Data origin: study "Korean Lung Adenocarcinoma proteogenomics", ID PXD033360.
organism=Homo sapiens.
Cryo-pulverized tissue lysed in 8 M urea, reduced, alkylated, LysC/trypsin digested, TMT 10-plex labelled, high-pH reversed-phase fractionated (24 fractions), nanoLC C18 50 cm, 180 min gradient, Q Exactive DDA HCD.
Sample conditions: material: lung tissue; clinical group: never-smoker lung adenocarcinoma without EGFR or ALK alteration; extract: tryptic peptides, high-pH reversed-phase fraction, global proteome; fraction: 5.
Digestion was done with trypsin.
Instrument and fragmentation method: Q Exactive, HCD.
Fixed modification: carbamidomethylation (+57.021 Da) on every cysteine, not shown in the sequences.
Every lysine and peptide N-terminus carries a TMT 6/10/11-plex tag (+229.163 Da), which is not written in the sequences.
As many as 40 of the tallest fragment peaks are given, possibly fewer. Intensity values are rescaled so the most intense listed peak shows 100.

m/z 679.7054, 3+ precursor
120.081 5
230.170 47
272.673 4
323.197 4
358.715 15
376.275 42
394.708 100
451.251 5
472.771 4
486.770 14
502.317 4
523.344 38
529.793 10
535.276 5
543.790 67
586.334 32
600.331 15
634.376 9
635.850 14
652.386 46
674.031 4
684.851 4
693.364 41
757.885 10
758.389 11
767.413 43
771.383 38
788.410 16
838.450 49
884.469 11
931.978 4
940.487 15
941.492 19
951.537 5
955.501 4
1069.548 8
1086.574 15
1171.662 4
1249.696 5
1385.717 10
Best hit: TGREDIANLADEFK (0.99)
Modified residues: only the fixed ones
Theoretical neutral mass: 2036.0944 Da
Precursor error: -0.0 ppm
Matched intensity: 86%
Cleavages seen: 10 of 13
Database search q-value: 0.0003
Observed mass: 2036.094 Da
Marked peaks: {"120.08": "imm F", "230.17": "intact tag", "272.67": "b3^2", "376.28": "y1", "394.71": "b5^2", "451.25": "b6^2", "486.77": "b7^2", "523.34": "y2", "535.28": "b8-NH3^2", "543.79": "b8^2", "600.33": "b9^2", "634.38": "y3-H2O", "635.85": "b10^2", "652.39": "y3", "674.03": "prec-NH3^3", "684.85": "b11-NH3^2", "693.36": "b11^2", "757.89": "b12^2", "758.39": "b12^2 M+1", "767.41": "y4", "771.38": "b5-NH3", "788.41": "b5", "838.45": "y5", "884.47": "b6-NH3", "951.54": "y6", "955.50": "b7-NH3", "1069.55": "b8-NH3", "1086.57": "b8", "1249.70": "y9", "1385.72": "b11"}